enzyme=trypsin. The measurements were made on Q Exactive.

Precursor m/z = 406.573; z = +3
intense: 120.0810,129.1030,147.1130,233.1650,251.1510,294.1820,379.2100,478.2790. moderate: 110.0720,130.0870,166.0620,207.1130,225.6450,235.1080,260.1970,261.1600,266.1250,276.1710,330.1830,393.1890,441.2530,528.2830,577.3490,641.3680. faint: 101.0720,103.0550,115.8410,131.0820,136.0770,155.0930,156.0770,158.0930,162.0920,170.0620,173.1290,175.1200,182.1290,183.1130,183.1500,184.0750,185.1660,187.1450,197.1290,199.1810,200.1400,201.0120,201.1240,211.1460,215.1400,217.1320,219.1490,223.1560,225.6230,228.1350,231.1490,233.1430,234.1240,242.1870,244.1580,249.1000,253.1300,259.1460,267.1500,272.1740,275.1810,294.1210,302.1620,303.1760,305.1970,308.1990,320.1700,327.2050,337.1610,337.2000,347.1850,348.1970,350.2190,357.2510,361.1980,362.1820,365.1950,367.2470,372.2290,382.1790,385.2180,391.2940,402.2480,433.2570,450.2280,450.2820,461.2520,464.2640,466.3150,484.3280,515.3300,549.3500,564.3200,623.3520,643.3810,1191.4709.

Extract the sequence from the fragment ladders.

The neutral mass is 1216.697 Da for the 3+ precursor at m/z 406.573.

Start at 19.018 (water plus a proton) and follow the y series from the C-terminus:
y1 147.1130: +128.0952 = K
y2 294.1820: +147.0690 = F
y3 441.2530: +147.0710 = F
y4 528.2830: +87.0300 = S
y5 641.3680: +113.0850 = L/I
Step from the final y ion to the whole peptide (MH+): 576.34 = a gap (residues unknown)

Stepping through the b ions from the N-terminus, beginning from a proton (1.007):
b2 251.1510: +250.1437 = possibly H + L/I
b3 379.2100: +128.0590 = Q
b4 478.2790: +99.0690 = V
b5 577.3490: +99.0700 = V

These singly charged ions give only part of the sequence: [250.1437]QVVLSFFK. Leu and Ile weigh the same, so both are written L.

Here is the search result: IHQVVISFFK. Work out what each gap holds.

IH accounts for the 250.1437 gap (calc. 250.143).
Peptide mass: 1216.697 Da (calculated).

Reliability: 99%
Annotation: immonium Q = 101.0720, immonium H = 110.0720, immonium F = 120.0810, y1-H2O = 129.1030, y1-NH3 = 130.0870, y1 = 147.1130, IS-CO internal = 173.1290, IS-H2O internal = 183.1130, QV-CO internal = 200.1400, IS internal = 201.1240, SF-CO internal = 207.1130, a2 = 223.1560, QV internal = 228.1350, b2-H2O = 233.1430, SF internal = 235.1080, b2 = 251.1510, HQ internal = 266.1250, y2-H2O = 276.1710, y2 = 294.1820, QVV internal = 327.2050, b3-H2O = 361.1980, b3-NH3 = 362.1820, HQV internal = 365.1950, b3 = 379.2100, SFF internal = 382.1790, y3 = 441.2530, a4 = 450.2820, b4-NH3 = 461.2520, HQVV internal = 464.2640, b4 = 478.2790, y4 = 528.2830, a5 = 549.3500, b5 = 577.3490, y5-H2O = 623.3520, y5 = 641.3680